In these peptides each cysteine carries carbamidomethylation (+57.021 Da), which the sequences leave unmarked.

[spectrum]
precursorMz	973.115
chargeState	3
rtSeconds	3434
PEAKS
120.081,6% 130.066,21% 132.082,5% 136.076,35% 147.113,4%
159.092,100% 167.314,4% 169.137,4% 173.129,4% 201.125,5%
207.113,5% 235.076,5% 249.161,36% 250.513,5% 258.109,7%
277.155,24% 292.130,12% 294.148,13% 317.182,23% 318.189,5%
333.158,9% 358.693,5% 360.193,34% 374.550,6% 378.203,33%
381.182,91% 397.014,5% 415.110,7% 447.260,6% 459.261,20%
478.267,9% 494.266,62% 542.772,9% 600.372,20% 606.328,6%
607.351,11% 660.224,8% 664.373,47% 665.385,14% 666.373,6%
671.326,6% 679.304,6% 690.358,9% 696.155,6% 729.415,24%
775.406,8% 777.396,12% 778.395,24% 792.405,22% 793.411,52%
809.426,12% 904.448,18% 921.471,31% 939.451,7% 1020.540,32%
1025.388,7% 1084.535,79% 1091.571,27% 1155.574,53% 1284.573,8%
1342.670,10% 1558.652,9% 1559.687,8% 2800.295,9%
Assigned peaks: 159.092 (imm(W)); 381.182 (y3); 1084.535 (y9); 494.266 (y4); 1155.574 (y10); 793.411 (y7); 664.373 (y6); 249.161 (a2); 136.076 (imm(Y)); 360.193 (b3-H2O); 378.203 (b3); 1020.540 (y9-CH4SO); 921.471 (y8); 1091.571 (y10-CH4SO); 729.415 (y7-CH4SO); 277.155 (b2); 317.182 (y3-CH4SO); 459.261 (b4-H2O); 600.372 (y6-CH4SO); 904.448 (y8-NH3); 294.148 (y2); 292.130 (int. YQ); 809.426 (b7); 607.351 (y5); 333.158 (int. FNA); 542.772 (y9 2+); 775.406 (y7-H2O); 258.109 (int. QE); 671.326 (y11 2+); 120.081 (imm(F)); 606.328 (b5-H2O); 235.076 (int. SM[Oxidation]); 201.125 (int. TV); 173.129 (int. TV-CO); 147.113 (y1)
Proposed sequence: LYTVFNAFDDDSTSWAYQEGILSM[Oxidation]K
Estimated probability: 99%
Modified residues: oxidation on M24; Chemical formula: C132H189N29O44S; Bond coverage: 14 of 24; Source protein: Raftlin-2 (RFTN2, Q52LD8); Position in protein: 245-269; Protein's organism: Homo sapiens

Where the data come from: Material from Homo sapiens was analysed. Digestion: trypsin. MS/MS fragmentation: HCD.